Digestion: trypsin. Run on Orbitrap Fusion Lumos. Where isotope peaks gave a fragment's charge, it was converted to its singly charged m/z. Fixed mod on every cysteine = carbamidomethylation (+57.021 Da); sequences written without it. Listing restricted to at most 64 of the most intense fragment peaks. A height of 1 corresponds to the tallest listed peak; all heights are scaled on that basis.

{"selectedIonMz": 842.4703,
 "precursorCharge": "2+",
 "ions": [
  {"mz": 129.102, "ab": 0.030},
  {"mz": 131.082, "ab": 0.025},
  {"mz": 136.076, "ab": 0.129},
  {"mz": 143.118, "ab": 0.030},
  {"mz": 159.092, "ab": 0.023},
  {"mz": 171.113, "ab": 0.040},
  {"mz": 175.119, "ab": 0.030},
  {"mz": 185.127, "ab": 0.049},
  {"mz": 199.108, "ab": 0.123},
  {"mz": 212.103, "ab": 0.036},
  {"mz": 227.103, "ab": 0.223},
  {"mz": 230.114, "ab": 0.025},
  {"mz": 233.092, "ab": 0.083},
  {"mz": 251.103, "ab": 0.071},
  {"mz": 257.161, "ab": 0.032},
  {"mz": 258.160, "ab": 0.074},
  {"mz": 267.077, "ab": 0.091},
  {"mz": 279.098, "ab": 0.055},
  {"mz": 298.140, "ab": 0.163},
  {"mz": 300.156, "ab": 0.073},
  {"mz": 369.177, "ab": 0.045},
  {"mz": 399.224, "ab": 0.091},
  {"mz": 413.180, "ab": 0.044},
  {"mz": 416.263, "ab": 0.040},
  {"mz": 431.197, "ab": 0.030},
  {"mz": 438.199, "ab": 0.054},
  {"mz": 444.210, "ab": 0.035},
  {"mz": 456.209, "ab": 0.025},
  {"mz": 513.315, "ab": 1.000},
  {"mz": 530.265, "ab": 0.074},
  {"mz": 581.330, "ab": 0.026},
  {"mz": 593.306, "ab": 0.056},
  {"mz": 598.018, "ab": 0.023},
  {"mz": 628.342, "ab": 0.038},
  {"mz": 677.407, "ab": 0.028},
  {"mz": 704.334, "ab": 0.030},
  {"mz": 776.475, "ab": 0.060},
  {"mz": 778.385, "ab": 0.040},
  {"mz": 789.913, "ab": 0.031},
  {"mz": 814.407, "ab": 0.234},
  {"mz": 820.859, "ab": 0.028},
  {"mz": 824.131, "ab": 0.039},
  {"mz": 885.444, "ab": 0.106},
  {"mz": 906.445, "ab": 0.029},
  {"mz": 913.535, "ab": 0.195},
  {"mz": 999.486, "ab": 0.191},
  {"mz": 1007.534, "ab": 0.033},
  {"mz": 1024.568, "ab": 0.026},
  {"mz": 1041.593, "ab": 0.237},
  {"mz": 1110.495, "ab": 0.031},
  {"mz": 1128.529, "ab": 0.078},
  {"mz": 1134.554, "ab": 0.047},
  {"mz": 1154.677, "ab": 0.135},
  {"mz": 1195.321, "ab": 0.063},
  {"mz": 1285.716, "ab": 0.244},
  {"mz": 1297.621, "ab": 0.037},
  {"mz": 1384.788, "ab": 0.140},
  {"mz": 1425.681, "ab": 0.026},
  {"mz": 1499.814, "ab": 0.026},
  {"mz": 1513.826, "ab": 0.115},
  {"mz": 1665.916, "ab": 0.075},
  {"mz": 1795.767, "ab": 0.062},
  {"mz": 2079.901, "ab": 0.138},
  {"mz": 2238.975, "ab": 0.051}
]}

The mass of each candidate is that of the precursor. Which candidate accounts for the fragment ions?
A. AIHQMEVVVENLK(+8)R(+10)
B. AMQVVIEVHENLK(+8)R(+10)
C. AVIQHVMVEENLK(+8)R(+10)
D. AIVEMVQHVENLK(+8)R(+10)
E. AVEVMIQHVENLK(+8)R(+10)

Which one? E, AVEVMIQHVENLK(+8)R(+10).

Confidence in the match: confident
Assigned peaks: 185.127 = y1+ +R(+10) | 677.407 = y5+ | 776.475 = y6+ +V | 913.535 = y7+ +H | 1041.593 = y8+ +Q | 1154.677 = y9+ +I | 1285.716 = y10+ +M | 1384.788 = y11+ +V | 1513.826 = y12+ +E | 171.113 = b2+ +AV | 300.156 = b3+ +E | 399.224 = b4+ +V | 530.265 = b5+ +M | 1007.534 = b9+ | 1499.814 = b13+ | 1024.568 = y8-NH3+ | 143.118 = a2+